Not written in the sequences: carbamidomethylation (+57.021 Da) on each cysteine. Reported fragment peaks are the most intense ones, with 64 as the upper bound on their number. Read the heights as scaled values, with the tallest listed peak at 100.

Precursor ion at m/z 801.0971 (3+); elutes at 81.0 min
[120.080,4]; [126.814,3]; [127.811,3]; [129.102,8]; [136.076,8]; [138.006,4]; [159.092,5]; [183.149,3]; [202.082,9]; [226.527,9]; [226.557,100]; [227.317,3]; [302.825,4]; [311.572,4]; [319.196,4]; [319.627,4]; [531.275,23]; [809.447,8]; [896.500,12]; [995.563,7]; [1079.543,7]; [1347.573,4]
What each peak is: 319.196: y_3 +ATK, 531.275: y_5 +PD, 896.500: b_9, 995.563: b_10 +V, 129.102: y_1-H2O, 136.076: Imm-Y, 159.092: Imm-W
Peptide matches: {"GSWLKPGAVVIDVGTNYIPDATK": "tentative, 60%", "something else": "tentative, 40%"}

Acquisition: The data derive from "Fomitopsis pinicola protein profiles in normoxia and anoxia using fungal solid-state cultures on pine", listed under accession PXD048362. Organism of origin: Fomitopsis pinicola. Digested with trypsin. Mass spectrometer used: Orbitrap Exploris 480.